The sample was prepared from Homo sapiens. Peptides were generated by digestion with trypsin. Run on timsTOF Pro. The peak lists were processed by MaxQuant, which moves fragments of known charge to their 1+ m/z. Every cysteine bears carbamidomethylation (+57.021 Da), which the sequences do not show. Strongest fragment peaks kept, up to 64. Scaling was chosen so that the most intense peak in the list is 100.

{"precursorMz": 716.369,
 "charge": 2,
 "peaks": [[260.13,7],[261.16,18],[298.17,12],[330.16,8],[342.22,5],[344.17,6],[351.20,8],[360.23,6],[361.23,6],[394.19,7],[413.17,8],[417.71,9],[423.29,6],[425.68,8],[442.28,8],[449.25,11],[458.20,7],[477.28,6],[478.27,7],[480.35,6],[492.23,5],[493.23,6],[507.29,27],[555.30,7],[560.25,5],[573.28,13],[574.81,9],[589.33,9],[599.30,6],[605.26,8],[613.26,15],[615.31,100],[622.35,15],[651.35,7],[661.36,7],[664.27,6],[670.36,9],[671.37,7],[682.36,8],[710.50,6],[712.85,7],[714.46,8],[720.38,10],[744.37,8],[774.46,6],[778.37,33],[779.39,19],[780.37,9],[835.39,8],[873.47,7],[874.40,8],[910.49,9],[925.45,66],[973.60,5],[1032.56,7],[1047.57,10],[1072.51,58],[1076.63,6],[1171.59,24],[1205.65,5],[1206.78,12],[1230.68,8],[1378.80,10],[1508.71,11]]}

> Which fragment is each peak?
615.31 → y5
778.37 → y6 +Y
925.45 → y7 +F
1072.51 → y8 +F
1171.59 → y9 +V
261.16 → b2 +FL
360.23 → b3 +V
507.29 → b4 +F
342.22 → b3-H2O

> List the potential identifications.
- FLVFFYPEDVR (99%)